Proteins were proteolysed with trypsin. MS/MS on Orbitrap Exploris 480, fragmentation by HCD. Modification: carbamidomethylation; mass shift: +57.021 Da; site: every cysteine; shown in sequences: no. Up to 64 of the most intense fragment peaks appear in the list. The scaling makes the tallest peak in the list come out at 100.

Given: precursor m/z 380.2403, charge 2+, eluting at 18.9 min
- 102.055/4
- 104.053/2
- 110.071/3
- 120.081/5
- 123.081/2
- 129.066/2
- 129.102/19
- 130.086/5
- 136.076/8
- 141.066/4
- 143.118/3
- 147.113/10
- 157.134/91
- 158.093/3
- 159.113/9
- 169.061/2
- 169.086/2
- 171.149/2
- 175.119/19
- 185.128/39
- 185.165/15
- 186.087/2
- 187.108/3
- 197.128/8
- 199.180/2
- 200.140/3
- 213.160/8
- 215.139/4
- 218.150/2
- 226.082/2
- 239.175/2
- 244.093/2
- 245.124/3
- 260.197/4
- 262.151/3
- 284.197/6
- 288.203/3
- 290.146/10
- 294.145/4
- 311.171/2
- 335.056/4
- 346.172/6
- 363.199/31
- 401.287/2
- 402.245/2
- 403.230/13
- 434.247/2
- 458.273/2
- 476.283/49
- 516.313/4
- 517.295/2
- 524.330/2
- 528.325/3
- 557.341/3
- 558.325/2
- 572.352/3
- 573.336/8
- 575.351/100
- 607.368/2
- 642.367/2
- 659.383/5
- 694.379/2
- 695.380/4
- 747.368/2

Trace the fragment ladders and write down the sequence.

Precursor (2+) at m/z 380.2403: neutral mass 758.466 Da.

y series from the C-terminal end, starting value H2O + H+ (19.018):
y1 175.119: +156.101 = R
y2 262.151: +87.032 = S
y3 363.199: +101.048 = T
y4 476.283: +113.084 = L/I
y5 575.351: +99.068 = V
Delta (MH+ - last y): 184.12 = tentatively A + L/I, order unknown

Reading the b ions from the N-terminus, with a proton (1.007) as the start:
b2 185.128: +184.121 = tentatively A + L/I, order unknown
b3 284.197: +99.069 = V

Sequence with mass gaps: [gap 184.121]VLTSR. L = Leu or Ile.

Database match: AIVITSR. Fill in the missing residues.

184.121 Da is AI, whose residues add up to 184.121.
Peptide mass: 758.465 Da (calculated).

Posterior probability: 0.95
Assigned peaks:
175.119,y1
262.151,y2
363.199,y3
476.283,y4
575.351,y5
185.128,b2
284.197,b3
158.093,y1-NH3
245.124,y2-NH3
346.172,y3-NH3
458.273,y4-H2O
557.341,y5-H2O
558.325,y5-NH3
157.134,a2
185.165,int IV-CO
197.128,int IT-H2O
213.160,int IV
215.139,int IT